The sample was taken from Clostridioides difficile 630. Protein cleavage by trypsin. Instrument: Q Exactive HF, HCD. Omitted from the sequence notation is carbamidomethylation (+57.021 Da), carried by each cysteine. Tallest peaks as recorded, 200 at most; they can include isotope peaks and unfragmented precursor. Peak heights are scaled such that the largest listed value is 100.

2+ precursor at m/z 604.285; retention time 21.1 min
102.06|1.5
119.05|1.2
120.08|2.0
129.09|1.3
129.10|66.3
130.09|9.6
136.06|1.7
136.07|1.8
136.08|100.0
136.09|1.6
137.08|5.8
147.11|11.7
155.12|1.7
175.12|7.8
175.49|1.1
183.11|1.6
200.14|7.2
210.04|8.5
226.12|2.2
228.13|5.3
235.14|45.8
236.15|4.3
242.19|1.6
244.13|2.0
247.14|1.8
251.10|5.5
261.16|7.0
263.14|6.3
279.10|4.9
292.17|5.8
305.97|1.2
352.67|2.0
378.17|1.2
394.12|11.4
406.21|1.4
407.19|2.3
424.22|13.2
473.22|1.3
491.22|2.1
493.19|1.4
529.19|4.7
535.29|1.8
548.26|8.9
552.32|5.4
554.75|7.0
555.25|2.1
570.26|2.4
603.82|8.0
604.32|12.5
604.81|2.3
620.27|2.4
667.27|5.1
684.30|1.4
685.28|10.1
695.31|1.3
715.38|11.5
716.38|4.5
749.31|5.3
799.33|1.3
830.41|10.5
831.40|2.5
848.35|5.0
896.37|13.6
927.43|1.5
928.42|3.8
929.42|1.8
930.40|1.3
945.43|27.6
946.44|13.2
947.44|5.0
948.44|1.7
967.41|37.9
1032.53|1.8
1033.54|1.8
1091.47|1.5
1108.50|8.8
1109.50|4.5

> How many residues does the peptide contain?
The peptide is 9 residues long.

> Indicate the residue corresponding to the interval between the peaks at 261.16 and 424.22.
The gap amounts to 163.06; the matching residue is tyrosine (Y) at residue mass 163.06.

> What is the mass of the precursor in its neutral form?
Neutral mass: 1206.555 Da; formula: (m/z − 1.00728) × 2.

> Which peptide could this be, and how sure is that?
{"VYDDYKYNK": "99%"}

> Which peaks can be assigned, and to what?
- 129.10: y1-H2O
- 130.09: y1-NH3
- 136.08: imm. Y
- 137.08: imm. Y M+1
- 147.11: y1
- 235.14: a2
- 236.15: a2 M+1
- 244.13: y2-NH3
- 251.10: internal-YD-CO
- 261.16: y2
- 263.14: b2
- 279.10: internal-YD
- 292.17: internal-YK
- 378.17: b3
- 394.12: internal-YDD
- 406.21: y3-H2O
- 407.19: y3-NH3
- 424.22: y3
- 473.22: y7++
- 493.19: b4
- 535.29: y4-NH3
- 552.32: y4
- 554.75: y8++
- 555.25: y8++ M+1
- 570.26: internal-DYKY
- 715.38: y5
- 716.38: y5 M+1
- 830.41: y6
- 927.43: y7-H2O
- 928.42: y7-NH3
- 929.42: y7-NH3 M+1
- 930.40: b7-NH3
- 945.43: y7
- 946.44: y7 M+1
- 947.44: y7 M+2
- 948.44: y7 M+3
- 1091.47: y8-NH3
- 1108.50: y8
- 1109.50: y8 M+1

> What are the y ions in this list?
y1, y2, y3, y4, y5, y6, y7 and y8.